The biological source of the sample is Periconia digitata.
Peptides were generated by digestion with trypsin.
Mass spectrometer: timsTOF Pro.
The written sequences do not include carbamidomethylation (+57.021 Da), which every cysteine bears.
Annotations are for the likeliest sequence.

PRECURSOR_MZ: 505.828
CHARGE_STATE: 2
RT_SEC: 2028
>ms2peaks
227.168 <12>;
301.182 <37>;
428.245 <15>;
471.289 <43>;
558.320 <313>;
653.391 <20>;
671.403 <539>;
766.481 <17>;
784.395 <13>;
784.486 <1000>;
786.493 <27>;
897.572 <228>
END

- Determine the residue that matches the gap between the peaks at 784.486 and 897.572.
  The spacing comes out at 113.086. That corresponds to leucine or isoleucine (L/I), residue mass 113.084.

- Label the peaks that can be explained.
  y3+ +GPK 301.182, y5+ +GI 471.289, y6+ +S 558.320, y7+ +L 671.403, y8+ +L 784.486, y9+ +L 897.572, y7-H2O+ 653.391, y8-H2O+ 766.481

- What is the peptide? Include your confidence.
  {"LLLLSGIGPK": 0.99}

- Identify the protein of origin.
  Choline dehydrogenase (PDIGIT_LOCUS14225, A0A9W4UTT9), residues 327 to 336 (other genes whose proteins hold it: 1).